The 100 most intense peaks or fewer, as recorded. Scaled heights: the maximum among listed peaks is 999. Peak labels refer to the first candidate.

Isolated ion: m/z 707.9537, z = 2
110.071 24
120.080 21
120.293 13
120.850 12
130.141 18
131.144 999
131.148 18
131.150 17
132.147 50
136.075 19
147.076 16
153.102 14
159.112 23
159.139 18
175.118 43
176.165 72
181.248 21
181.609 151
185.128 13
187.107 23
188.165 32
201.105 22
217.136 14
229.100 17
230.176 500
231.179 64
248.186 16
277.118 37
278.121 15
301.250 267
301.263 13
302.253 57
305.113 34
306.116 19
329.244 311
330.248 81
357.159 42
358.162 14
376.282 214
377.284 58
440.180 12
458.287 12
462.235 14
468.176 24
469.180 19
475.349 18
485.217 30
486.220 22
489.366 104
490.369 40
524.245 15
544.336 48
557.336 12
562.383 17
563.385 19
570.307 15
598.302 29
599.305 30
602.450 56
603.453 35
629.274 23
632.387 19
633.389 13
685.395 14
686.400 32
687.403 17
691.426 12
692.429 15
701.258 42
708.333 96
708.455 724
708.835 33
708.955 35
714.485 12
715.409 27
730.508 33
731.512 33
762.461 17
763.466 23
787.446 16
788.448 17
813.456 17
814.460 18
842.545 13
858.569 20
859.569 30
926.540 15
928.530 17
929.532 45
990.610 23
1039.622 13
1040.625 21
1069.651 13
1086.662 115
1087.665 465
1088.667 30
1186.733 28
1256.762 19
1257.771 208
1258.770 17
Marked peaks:
376.282,y1 +K(tmt)
489.366,y2 +L
602.450,y3 +L
730.508,y4 +Q
858.569,y5 +Q
1086.662,y7 +PM
329.244,b1 +(tmt)-V
557.336,b3 +PM
685.395,b4 +Q
813.456,b5 +Q
926.540,b6 +L
1039.622,b7 +L
301.250,a1
130.141,tag reporter
131.144,tag reporter
131.148,tag reporter
131.150,tag reporter
132.147,tag reporter M+1
302.253,a1 M+1
330.248,b1 M+1
377.284,y1 M+1
490.369,y2 M+1
603.453,y3 M+1
Peptide call: (tmt)-VPMQQLLK(tmt) (confidence 0.99)
Calculated mass: 1413.8783 Da; Error: +10.2 ppm; Explained intensity: 40%; Cleavages seen: 6 of 7; Protein: Ribonucleoside-diphosphate reductase 1 subunit alpha (nrdA, P00452); Neutral mass: 1413.893 Da; Order not fixed by the main ion series: P2-M3

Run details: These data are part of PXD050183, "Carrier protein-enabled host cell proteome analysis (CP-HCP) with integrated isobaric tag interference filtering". The sample analysed here came from Escherichia coli. Sample details: strain: DH5-alpha; material: cell lysate digest; medium: LB broth. Digestion was done with trypsin. Spectra were recorded on Orbitrap Fusion using HCD fragmentation.